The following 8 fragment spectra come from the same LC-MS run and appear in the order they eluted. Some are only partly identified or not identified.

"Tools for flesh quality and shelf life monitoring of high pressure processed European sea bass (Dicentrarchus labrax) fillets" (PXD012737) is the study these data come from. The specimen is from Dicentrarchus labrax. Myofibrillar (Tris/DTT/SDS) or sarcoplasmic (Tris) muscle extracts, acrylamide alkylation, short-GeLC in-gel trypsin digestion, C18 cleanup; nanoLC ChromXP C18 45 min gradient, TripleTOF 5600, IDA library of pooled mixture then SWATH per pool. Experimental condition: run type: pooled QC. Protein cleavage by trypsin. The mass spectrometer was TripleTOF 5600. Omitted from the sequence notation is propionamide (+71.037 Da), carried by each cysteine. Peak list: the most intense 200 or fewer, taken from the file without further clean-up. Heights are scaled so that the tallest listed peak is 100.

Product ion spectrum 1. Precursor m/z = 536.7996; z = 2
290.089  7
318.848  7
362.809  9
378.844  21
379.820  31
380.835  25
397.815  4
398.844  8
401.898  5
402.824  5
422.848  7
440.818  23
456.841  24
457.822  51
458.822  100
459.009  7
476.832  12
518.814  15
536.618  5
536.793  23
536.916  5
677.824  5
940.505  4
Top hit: none found
Neutral mass: 1071.585 Da

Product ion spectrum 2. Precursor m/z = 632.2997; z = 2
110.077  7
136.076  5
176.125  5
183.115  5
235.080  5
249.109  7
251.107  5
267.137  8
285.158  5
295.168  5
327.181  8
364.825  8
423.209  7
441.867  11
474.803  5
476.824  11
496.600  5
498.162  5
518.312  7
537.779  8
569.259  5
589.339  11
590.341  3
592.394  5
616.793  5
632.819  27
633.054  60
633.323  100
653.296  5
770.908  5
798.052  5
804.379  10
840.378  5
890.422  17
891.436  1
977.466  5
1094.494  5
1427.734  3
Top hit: no confident match
Neutral mass: 1262.585 Da

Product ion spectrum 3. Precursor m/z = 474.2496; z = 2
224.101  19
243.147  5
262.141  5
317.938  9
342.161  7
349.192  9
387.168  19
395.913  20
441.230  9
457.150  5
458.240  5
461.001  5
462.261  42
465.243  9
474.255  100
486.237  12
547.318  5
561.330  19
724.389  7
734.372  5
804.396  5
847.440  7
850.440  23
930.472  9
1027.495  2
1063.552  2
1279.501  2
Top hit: none found
Neutral mass: 946.485 Da

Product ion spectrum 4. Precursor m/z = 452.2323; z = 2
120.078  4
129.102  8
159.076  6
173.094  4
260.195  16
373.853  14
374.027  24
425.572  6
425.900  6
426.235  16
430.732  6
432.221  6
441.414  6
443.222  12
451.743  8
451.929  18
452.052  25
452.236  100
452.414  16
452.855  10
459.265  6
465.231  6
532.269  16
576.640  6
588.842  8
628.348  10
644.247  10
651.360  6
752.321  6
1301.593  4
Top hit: not identified
Neutral mass: 902.450 Da

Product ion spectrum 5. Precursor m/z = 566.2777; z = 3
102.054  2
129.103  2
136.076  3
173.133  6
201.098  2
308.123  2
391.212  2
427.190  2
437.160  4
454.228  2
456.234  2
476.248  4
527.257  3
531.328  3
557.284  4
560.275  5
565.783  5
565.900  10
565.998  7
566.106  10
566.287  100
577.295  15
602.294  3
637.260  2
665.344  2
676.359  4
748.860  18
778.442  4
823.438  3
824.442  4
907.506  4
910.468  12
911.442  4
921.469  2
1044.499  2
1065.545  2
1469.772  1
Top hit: TVGNMESAELFDAGKK (confidence 85%); or something else (confidence 15%)
Neutral mass: 1695.811 Da
Peak annotations:
778.442,y7
907.506,y8
1065.545,y10
748.860,y14^2
129.103,y1-H2O
560.275,parent-H2O^3
102.054,E immonium

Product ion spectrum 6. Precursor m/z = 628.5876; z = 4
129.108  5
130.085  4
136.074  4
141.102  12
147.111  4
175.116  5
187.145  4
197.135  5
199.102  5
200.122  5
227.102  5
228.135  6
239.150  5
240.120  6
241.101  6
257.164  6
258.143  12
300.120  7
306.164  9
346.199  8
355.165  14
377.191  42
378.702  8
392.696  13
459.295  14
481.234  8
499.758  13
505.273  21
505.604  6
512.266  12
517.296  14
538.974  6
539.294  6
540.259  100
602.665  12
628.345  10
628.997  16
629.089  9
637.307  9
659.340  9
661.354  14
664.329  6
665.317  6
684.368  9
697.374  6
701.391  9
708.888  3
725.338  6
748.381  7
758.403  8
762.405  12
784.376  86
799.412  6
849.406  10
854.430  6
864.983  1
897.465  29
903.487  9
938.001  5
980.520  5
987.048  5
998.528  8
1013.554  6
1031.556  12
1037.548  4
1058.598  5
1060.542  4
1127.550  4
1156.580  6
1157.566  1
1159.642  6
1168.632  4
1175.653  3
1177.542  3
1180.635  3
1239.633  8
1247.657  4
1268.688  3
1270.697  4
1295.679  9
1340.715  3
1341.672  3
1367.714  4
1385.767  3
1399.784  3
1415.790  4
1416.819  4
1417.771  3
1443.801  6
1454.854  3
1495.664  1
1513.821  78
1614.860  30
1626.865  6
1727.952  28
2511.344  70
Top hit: no confident match
Neutral mass: 2510.321 Da

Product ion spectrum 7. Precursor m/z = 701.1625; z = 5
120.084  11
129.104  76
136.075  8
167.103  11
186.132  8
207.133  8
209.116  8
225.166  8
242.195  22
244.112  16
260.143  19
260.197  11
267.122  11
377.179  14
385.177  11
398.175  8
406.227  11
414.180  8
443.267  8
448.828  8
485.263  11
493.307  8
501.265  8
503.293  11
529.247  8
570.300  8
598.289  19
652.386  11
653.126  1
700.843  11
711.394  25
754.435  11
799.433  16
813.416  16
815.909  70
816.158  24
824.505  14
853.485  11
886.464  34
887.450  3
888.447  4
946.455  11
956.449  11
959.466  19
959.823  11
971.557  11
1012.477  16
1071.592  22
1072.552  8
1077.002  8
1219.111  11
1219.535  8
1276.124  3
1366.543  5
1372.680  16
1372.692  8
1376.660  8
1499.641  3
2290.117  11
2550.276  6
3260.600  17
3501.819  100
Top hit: IKPCIGGVILFHETMYQKADDGKSFTQYLK (confidence 90%)
Neutral mass: 3500.776 Da
Peak annotations:
260.197,y2
799.433,y6
886.464,y7
1071.592,y9
1372.680,y12
1012.477,y17^2
1077.002,y18^2
2290.117,y19
2550.276,y21
888.447,y22^3
959.466,y25^3
3260.600,y28
406.227,y3-NH3
887.450,y15-H2O^2
1372.692,y23-H2O^2
377.179,int FTQ
414.180,int FHE
136.075,Y immonium

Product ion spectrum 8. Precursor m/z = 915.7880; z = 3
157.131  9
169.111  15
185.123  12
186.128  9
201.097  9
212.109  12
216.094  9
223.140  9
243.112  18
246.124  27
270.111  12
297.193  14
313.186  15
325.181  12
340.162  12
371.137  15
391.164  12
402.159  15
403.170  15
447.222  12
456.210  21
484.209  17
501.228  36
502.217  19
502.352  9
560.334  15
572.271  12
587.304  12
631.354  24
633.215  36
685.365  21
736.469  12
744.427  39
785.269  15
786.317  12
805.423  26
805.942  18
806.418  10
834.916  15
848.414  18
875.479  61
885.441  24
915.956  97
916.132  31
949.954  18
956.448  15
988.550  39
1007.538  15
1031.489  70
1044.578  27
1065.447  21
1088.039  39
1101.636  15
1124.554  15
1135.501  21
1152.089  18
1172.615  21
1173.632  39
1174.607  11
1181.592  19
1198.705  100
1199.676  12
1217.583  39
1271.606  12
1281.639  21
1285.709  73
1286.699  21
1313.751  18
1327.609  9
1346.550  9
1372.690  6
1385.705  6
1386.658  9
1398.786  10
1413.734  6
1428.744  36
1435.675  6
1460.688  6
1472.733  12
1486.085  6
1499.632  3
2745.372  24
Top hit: no confident match
Neutral mass: 2744.342 Da
A peptide near this m/z would explain some peaks: CVEDDPLLMLALNSAR, 2+, precursor 915.96. Ions: y6 631.354, b5 633.215, y8 875.479, y11 1198.705, b11 1271.606, y13 1428.744